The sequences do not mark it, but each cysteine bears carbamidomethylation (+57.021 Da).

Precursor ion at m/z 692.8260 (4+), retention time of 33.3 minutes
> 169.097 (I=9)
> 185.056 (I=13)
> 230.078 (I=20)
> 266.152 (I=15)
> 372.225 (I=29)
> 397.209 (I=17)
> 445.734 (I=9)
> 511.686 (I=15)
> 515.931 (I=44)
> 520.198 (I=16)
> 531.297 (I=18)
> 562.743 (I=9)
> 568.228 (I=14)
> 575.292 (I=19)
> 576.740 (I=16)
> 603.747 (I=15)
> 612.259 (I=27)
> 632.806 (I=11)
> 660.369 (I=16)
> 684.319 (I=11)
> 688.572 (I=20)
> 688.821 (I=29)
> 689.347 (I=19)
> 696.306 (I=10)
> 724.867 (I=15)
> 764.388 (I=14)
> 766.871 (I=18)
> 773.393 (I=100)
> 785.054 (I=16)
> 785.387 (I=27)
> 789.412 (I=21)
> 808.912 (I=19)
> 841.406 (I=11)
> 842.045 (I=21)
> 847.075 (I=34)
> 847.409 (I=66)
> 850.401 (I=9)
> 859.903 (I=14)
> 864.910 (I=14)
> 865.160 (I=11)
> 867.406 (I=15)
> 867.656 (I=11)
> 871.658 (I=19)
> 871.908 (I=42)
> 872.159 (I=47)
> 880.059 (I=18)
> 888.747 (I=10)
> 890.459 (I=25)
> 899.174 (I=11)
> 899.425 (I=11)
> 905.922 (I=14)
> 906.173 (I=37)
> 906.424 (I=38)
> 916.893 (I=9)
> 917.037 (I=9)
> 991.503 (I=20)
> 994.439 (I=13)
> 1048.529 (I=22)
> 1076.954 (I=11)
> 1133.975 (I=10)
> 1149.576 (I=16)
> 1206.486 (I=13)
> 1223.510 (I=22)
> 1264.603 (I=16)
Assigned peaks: y5 at 660.369 | y6 at 789.412 | y7 at 890.459 | y7 2+ at 445.734 | y8 at 991.503 | y9 at 1048.529 | y10 at 1149.576 | y10 2+ at 575.292 | y11 at 1264.603 | y11 2+ at 632.806 | y12 2+ at 689.347 | y13 2+ at 724.867 | y14 2+ at 773.393 | y14 3+ at 515.931 | y15 2+ at 808.912 | y21 3+ at 785.054 | y23 3+ at 847.075 | b2 at 230.078 | b9 2+ at 520.198 | b10 2+ at 576.740 | b11 at 1223.510 | b11 2+ at 612.259 | b13 2+ at 696.306 | y14-H2O 2+ at 764.388 | b9-NH3 2+ at 511.686 | b10-NH3 2+ at 568.228 | b11-NH3 at 1206.486 | b11-NH3 2+ at 603.747 | p-NH3 4+ at 688.572 | int. AP at 169.097 | int. DLAP at 397.209 | p-NH3 4+ isotope at 688.821 | y21 3+ isotope at 785.387 | y23 3+ isotope at 847.409
Peptide candidates:
1. DNGEFSHHDLAPALDTGTTEEDRLK: 99%
PTMs: none; Matched intensity: 60%; Cleavages seen: 14 of 24; Protein match: Nuclear pore complex protein Nup107 (NUP107, P57740); Neutral mass: 2767.275 Da; Residues the ladder does not order: D1-N2, G3-E4, F5-D9, E21-K25

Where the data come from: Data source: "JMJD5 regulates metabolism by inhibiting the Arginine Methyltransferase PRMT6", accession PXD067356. The study covers Homo sapiens and Mus musculus. Sample conditions: genotype: JMJD5 wild type. Protein digestion was performed with trypsin. Instrument = Orbitrap Fusion Lumos; fragmentation = HCD.